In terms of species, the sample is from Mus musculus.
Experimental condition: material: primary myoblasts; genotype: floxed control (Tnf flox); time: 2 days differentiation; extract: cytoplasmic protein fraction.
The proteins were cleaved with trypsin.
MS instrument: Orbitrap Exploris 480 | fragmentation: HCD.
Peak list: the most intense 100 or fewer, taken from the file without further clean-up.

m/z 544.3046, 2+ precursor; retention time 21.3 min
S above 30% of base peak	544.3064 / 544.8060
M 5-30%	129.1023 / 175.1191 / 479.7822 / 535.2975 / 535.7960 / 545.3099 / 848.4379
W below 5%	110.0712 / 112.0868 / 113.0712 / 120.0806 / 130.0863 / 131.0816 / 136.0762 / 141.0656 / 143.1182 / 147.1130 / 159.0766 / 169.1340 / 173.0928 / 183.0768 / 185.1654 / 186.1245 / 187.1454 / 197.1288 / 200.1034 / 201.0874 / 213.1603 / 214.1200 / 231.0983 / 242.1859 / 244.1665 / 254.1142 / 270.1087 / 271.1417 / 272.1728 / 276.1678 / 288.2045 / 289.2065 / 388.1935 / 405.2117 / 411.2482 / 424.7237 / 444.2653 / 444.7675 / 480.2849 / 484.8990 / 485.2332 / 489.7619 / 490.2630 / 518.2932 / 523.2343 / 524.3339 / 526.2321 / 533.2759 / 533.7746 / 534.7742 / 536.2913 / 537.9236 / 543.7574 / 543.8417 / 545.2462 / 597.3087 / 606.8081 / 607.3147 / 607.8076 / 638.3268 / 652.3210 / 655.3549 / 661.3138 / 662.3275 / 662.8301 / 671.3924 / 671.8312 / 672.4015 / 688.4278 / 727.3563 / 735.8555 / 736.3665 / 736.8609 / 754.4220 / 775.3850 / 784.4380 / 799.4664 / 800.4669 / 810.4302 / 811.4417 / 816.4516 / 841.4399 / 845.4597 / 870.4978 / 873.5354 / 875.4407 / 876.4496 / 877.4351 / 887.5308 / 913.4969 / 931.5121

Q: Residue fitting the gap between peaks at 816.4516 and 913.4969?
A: The spacing of 97.0453 matches proline (P), whose residue mass is 97.0528.

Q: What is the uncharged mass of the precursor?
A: Computed: 1086.595 Da. Method: (m/z − 1.00728) × 2.

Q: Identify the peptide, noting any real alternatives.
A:
#1 EAAQFLRPR (0.98)

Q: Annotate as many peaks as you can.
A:
175.12 y1
272.17 y2
688.43 y5
887.53 y7
444.27 y7 2+
479.78 y8 2+
201.09 b2
816.45 b7
913.50 b8
411.25 y3-NH3
524.33 y4-NH3
671.39 y5-NH3
799.47 y6-NH3
870.50 y7-NH3
183.08 b2-H2O
254.11 b3-H2O
173.09 a2
535.30 p-H2O 2+
544.31 p 2+
271.14 int AAQ
112.09 immonium R-NH3
120.08 immonium F
444.77 y7 2+ iso1
480.28 y8 2+ iso1
535.80 p-H2O 2+ iso1
544.81 p 2+ iso1
545.31 p 2+ iso2
672.40 y5-NH3 iso1
800.47 y6-NH3 iso1

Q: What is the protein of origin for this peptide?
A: Growth arrest-specific protein 6 (Gas6, Q61592), residues 34 to 42.

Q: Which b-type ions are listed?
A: b2, b7 and b8.

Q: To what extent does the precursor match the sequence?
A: Calculated m/z 544.3040 implies an error of +1.1 ppm.

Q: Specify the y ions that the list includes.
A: y1, y2, y5, y7 and y8.